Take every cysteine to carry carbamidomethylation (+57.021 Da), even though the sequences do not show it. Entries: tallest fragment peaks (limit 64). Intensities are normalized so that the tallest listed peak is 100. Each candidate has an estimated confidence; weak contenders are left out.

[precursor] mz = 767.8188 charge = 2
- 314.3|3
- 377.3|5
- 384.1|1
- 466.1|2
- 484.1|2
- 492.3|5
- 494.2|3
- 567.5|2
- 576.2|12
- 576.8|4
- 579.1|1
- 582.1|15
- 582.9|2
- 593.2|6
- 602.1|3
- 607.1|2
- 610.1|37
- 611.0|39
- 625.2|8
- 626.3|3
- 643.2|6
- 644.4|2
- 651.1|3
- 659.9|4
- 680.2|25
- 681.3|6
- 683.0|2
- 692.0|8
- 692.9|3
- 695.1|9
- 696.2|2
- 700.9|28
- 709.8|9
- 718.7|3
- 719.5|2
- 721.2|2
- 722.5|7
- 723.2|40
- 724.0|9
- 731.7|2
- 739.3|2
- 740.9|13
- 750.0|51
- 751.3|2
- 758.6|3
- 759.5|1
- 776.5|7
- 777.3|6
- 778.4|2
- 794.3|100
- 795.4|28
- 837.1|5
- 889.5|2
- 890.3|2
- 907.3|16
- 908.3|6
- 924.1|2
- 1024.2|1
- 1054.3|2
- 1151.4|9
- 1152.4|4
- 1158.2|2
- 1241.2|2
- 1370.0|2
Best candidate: ESS(ph)PFINSTDTEK
Assignment confidence: 0.98
Could also be: none
Molecular formula: C61H96N15O29P
Calculated mass: 1533.6236 Da
Mass error: -0.4 ppm
Matched intensity: 59%
Bond coverage: 6 of 12
Protein: Solute carrier family 12 member 5 (Slc12a5, Q91V14)
Location: 47-59
Species: Mus musculus
Precursor neutral mass: 1533.623 Da
Residues whose order the peaks leave open: E1-S3, P4-F5, D10-K13
What each peak is: {"y4": 492.3, "y5": 593.2, "y6": 680.2, "y7": 794.3, "y8": 907.3, "y10": 1151.4, "y8-NH3": 890.3, "y11-H3PO4^2": 611.0, "b5-H2O": 610.1, "b6-H3PO4": 643.2, "b6-H2O": 723.2, "y10^2 or y5-NH3": 576.2, "y6+i": 681.3, "b6-H2O+i": 724.0, "y7+i": 795.4, "y8+i": 908.3, "y10+i": 1152.4}

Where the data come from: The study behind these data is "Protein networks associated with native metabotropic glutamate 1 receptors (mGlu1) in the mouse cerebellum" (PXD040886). organism=Mus musculus. The digesting enzyme was trypsin. MS instrument: LTQ Orbitrap | fragmentation: CID. The fragment scans are low resolution (about ±0.5 m/z).